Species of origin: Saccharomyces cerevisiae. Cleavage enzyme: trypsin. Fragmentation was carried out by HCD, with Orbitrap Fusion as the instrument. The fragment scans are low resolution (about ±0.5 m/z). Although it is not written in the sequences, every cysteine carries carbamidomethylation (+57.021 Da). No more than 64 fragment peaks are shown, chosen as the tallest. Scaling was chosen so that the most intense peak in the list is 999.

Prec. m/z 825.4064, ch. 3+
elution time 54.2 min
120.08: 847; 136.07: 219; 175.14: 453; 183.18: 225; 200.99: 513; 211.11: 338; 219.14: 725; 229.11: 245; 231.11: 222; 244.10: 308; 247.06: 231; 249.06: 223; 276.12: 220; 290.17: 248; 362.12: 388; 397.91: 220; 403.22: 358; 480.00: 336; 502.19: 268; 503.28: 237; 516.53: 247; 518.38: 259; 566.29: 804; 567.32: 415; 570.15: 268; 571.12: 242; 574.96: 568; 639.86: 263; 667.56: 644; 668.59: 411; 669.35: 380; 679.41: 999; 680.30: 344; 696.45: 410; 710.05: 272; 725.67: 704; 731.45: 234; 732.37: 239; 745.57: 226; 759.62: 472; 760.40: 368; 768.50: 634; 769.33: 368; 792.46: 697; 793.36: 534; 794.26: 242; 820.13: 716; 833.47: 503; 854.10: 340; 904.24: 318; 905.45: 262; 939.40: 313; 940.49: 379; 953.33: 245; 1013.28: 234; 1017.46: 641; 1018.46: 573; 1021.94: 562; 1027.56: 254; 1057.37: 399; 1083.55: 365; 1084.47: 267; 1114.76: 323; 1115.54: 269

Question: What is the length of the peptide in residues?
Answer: Residues: 21.

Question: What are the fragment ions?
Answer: imm F at 120.08 | imm Y at 136.07 | y(1) at 175.14 | a(2) at 219.14 | b(2)-H2O at 229.11 | b(2) at 247.06 | y(2) at 290.17 | b(3) at 362.12 | y(3) at 403.22 | y(4) at 566.29 | b(10) 2+ at 574.96 | y(5) at 679.41 | y(5) isotope at 680.30 | b(12) 2+ at 696.45 | b(14) 2+ or b(7) at 768.50 | y(6) at 792.46 | y(14) 2+ at 854.10 | y(7) at 939.40 | y(16) 2+ at 953.33 | y(17) 2+ at 1021.94 | b(18)-H2O 2+ at 1027.56 | y(18) 2+ at 1057.37 | y(9) at 1083.55 | y(9) isotope at 1084.47 | y(19) 2+ at 1114.76

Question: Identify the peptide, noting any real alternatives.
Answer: {"VFDAHVVHQDENGSFLLYIDR": "99%"}